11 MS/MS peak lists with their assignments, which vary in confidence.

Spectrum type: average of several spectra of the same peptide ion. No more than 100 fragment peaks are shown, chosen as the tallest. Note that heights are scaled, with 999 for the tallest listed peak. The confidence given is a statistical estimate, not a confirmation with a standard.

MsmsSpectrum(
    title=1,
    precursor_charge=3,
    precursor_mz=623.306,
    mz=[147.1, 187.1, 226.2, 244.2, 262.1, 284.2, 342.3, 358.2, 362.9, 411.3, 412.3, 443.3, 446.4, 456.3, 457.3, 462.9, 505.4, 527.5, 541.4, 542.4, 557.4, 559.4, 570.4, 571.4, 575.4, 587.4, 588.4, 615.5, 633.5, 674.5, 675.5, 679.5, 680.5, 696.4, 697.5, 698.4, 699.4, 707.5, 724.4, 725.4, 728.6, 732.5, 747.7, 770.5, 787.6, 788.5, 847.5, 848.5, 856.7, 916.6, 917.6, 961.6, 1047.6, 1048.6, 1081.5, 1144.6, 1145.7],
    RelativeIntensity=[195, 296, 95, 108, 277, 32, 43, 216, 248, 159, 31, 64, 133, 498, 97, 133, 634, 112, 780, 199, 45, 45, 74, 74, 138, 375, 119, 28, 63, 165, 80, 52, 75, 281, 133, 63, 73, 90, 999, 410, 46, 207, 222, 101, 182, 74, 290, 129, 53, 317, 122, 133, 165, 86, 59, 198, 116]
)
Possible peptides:
* RPSDMHPMEIVEAIDK (confidence 99%)
Ion assignments:
y1+ 147.1
a2+ 226.2
y2-H2O+ 244.2
y2+ 262.1
y3-NH3+ 358.2
b6++ 362.9
b7++ 411.3
y4+ 446.4
b4+ 456.3
b4+ iso1 457.3
b9++ 541.4
y5-H2O+ 557.4
a5+ 559.4
b5-NH3+ 570.4
y5+ 575.4
b5+ 587.4
b5+ iso1 588.4
y6+ 674.5
y6+ iso1 675.5
a6+ 696.4
b6+ 724.4
b6+ iso1 725.4
b13++ 747.7
y7-NH3+ 770.5
y7+ 787.6
y7+ iso1 788.5
y15-H2O++ 847.5
y15++ 856.7
y8+ 916.6
y8+ iso1 917.6
y9+ 1047.6
y9+ iso1 1048.6
b9+ 1081.5
y10+ 1144.6
y10+ iso1 1145.7

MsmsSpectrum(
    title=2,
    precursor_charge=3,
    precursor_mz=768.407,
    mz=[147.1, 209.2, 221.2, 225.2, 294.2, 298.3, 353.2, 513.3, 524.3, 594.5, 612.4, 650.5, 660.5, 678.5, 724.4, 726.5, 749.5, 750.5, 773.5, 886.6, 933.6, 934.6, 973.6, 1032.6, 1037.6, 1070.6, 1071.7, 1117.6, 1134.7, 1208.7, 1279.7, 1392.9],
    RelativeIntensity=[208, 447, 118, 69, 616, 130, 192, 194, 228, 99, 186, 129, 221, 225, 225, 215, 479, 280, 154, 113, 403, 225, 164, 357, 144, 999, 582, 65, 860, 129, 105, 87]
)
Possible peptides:
* VHEIQAAVLAHPSLLTVDDM(ox)K (confidence 90%)
Ion assignments:
y1+ 147.1
a2+ 209.2
y2+ 294.2
y14-H2O+++ or y14-NH3+++ 513.3
y4+ 524.3
b17+++ 594.5
a6+ 650.5
b6-H2O+ 660.5
b6+ 678.5
y6+ 724.4
b7+ 749.5
b7+ iso1 750.5
a9+ or y8-NH3+ 933.6
b10+ 1032.6
y9+ 1037.6
y10-NH3+ 1117.6
y10+ 1134.7

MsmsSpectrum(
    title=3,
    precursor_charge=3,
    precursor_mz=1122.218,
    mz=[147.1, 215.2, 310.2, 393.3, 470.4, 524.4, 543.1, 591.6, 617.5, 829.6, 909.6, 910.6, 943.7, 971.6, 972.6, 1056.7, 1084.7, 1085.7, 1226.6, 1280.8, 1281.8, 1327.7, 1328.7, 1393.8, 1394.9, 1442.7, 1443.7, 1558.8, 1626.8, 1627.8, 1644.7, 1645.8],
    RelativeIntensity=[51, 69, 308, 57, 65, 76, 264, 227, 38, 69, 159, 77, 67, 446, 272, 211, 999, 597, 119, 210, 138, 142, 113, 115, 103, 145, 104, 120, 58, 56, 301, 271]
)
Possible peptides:
* RLAESNSAAALPVLLTISDDTDSDDYEDLVR (confidence 90%)
Ion assignments:
b4+ 470.4
b11++ 543.1
b12++ 591.6
b8+ 829.6
y7+ 909.6
y7+ iso1 910.6
a10+ 943.7
b10+ 971.6
b10+ iso1 972.6
a11+ 1056.7
b11+ 1084.7
b11+ iso1 1085.7
y10+ 1226.6
b13+ 1280.8
b13+ iso1 1281.8
y11+ 1327.7
y11+ iso1 1328.7
b14+ 1393.8
b14+ iso1 1394.9
y12+ 1442.7
y12+ iso1 1443.7
y14-H2O+ 1626.8
y14+ 1644.7
y14+ iso1 1645.8

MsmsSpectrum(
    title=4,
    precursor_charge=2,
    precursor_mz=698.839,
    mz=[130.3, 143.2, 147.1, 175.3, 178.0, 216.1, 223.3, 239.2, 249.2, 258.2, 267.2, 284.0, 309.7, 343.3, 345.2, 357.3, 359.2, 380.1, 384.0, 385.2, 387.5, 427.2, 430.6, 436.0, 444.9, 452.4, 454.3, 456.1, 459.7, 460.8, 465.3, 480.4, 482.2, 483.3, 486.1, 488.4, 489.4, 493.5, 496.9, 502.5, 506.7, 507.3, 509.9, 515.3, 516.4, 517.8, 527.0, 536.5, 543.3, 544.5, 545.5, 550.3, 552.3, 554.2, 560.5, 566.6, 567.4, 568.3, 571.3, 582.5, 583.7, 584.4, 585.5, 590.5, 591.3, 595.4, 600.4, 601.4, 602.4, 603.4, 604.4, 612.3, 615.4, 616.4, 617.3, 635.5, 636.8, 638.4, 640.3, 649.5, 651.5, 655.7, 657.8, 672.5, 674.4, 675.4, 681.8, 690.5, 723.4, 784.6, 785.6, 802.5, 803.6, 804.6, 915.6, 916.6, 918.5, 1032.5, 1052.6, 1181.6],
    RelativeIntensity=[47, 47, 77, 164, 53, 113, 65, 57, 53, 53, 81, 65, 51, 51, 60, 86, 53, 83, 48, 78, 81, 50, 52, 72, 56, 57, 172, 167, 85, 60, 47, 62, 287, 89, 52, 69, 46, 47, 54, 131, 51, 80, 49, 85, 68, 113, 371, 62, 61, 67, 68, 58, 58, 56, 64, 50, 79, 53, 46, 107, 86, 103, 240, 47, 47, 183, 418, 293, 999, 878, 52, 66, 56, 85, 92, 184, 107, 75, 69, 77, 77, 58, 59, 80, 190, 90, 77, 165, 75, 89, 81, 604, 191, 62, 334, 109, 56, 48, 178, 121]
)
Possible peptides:
* SQEHIQAFSGHR (confidence 99%)
Ion assignments:
y1+ 175.3
b2+ 216.1
b3+ 345.2
a4+ 454.3
y4+ 456.1
b4-NH3+ 465.3
b4+ 482.2
b4+ iso1 483.3
y9++ 527.0
a5+ 567.4
y10-H2O++ 582.5
b5+ 595.4
y6+ 674.4
y6+ iso1 675.4
b6+ 723.4
y7+ 802.5
y7+ iso1 803.6
y8+ 915.6
y8+ iso1 916.6
y9+ 1052.6
y10+ 1181.6

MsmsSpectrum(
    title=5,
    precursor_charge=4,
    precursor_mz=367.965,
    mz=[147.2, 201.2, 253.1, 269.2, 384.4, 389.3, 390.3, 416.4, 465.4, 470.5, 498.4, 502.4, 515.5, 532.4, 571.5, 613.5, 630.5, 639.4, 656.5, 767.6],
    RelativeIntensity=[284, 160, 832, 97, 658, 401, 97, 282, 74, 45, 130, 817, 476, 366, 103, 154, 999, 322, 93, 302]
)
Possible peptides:
* RLFDGLHDVLRK (confidence 99%)
Ion assignments:
y1+ 147.2
y6++ 384.4
a3+ 389.3
y3+ 416.4
y4-NH3+ 498.4
y4+ 515.5
b4+ 532.4
b5-H2O+ 571.5
y5-NH3+ 613.5
y5+ 630.5
y6+ 767.6

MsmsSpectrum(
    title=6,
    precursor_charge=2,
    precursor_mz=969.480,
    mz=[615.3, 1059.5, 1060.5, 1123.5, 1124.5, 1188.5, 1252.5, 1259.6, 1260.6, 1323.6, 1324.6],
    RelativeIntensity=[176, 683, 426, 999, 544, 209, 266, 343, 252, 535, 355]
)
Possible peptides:
* TETLAVAEPAELNFTGM(ox)K (confidence 60%)
Ion assignments:
b6+ 615.3
y10+ 1123.5
y10+ iso1 1124.5
y11+ 1252.5
y12+ 1323.6
y12+ iso1 1324.6

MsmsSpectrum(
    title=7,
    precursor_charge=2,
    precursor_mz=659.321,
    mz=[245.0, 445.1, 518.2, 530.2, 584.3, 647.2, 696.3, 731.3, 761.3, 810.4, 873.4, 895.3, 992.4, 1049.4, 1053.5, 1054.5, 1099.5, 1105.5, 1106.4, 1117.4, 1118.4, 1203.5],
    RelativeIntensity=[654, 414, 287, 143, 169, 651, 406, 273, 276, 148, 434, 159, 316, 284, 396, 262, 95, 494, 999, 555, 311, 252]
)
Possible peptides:
* SLDELIEM(ox)SHK (confidence 90%)
Ion assignments:
b4+ 445.1
y4+ 518.2
a5+ 530.2
y5+ 647.2
y7+ 873.4
y9-H2O+ 1099.5
y9+ 1117.4
y9+ iso1 1118.4

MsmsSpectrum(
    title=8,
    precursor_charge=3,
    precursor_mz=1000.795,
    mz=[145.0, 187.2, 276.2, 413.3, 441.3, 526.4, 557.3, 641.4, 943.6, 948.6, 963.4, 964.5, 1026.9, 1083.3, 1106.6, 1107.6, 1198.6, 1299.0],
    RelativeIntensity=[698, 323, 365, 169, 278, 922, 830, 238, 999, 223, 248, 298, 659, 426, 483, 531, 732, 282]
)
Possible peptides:
* SGEIVAVFQPSHEEQQQYTSNDHNQK (confidence 60%)
Ion assignments:
b2+ 145.0
y4+ 526.4
b6+ 557.3
y5+ 641.4
y8+ or y15++ 943.6
y9+ 1106.6
y22-H2O++ or y22-NH3++ 1299.0

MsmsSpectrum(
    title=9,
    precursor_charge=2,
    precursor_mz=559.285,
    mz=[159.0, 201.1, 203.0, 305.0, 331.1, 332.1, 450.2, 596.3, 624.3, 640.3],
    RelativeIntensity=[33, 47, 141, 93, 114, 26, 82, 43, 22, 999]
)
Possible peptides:
* SDAGFPGTPIR (confidence 90%)
Ion assignments:
b2+ 203.0
b4+ 331.1
a5+ 450.2
y6+ 640.3

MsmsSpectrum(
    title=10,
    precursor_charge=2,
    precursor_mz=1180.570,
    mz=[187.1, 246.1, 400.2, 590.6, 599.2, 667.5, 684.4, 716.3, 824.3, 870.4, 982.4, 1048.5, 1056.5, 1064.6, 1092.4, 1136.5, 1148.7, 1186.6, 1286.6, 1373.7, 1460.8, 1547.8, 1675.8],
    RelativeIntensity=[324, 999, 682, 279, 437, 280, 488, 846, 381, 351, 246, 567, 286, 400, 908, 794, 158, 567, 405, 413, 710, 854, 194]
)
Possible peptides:
* TLPSSQAQSSSTGPDSIQIGGDAR (confidence 90%)
Ion assignments:
a2+ 187.1
y2+ 246.1
y4-H2O+ 400.2
b7-H2O+ 667.5
y7+ 716.3
b11-H2O+ 1056.5
y13+ 1286.6
y14+ 1373.7
y15+ 1460.8
y16+ 1547.8
y17+ 1675.8

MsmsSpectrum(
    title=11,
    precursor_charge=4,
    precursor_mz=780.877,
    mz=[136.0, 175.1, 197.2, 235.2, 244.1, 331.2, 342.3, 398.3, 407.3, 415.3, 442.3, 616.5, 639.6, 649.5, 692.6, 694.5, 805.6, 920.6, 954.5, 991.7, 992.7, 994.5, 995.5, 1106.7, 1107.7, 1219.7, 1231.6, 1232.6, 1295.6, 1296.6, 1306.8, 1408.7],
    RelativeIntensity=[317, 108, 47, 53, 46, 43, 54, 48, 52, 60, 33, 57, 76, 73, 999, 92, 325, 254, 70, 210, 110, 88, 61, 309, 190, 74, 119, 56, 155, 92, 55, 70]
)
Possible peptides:
* VNQM(ox)ADRYWDLYAGDSLDADLPGHLLR (confidence 80%)
* VNQMADRYW(ox)DLYAGDSLDADLPGHLLR (confidence 10%)
Too few site-determining ions to place the modification firmly.
Ion assignments (top candidate):
immonium Y 136.0
y1+ 175.1
b2-NH3+ 197.2
b3+ 342.3
y6+ 692.6
y7+ 805.6
y8+ 920.6
y9+ 991.7
y9+ iso1 992.7
b8+ 994.5
b8+ iso1 995.5
y10+ 1106.7
y10+ iso1 1107.7
y11+ 1219.7
b10+ 1295.6
b10+ iso1 1296.6
y12+ 1306.8
b11+ 1408.7

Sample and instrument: Sample species: Zea mays. Fragmentation was carried out by HCD. Fragment tolerance: 0.5 m/z.